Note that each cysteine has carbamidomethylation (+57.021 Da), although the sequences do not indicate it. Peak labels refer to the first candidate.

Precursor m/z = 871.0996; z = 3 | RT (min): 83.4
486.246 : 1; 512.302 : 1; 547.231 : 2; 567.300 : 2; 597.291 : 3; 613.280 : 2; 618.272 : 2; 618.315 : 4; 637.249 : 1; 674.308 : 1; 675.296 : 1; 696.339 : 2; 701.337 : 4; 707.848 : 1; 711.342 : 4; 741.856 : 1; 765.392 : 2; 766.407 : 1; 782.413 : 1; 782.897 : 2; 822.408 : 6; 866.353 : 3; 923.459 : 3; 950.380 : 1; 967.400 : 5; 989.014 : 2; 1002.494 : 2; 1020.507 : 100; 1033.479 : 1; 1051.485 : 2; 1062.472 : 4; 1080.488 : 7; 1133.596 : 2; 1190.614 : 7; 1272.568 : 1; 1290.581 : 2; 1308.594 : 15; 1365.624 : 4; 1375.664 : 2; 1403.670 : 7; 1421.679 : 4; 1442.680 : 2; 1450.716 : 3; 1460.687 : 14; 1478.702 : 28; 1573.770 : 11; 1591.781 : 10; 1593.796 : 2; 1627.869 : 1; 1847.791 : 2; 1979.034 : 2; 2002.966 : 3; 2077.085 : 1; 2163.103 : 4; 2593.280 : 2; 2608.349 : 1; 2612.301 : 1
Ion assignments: 618.32 -> y5+, 765.39 -> y6+ +F, 822.41 -> y7+ +G, 923.46 -> y8+ +T, 1020.51 -> y9+ +P, 1133.60 -> y10+ +I, 567.30 -> y10++, 1190.61 -> y11+ +G, 766.41 -> y14++ +LDI, 547.23 -> b5+, 618.27 -> b6+ +A, 866.35 -> b8+ +TM[Oxidation], 967.40 -> b9+ +T, 1080.49 -> b10+ +I, 597.29 -> b11++ +L, 1308.59 -> b12+ +D, 1421.68 -> b13+ +I, 711.34 -> b13++, 1478.70 -> b14+ +G, 1591.78 -> b15+ +I, 1002.49 -> y9-H2O+, 1627.87 -> y15-NH3+, 950.38 -> b9-NH3+, 1062.47 -> b10-H2O+, 1290.58 -> b12-H2O+, 1403.67 -> b13-H2O+, 1460.69 -> b14-H2O+, 1573.77 -> b15-H2O+
Peptide: SDKTDATM[Oxidation]TILDIGIPTGFTVENR
Estimated confidence: very strong, 99%
Runners-up: none in contention
Chemical formula: C111H183N29O41S; Theoretical neutral mass: 2610.2847 Da; Precursor mass error: -3.0 ppm

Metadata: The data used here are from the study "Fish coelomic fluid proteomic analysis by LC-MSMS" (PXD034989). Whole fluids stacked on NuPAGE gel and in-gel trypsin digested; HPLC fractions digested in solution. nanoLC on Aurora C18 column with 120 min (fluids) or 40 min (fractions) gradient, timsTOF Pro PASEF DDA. The protease here was trypsin. Spectrometer: timsTOF Pro.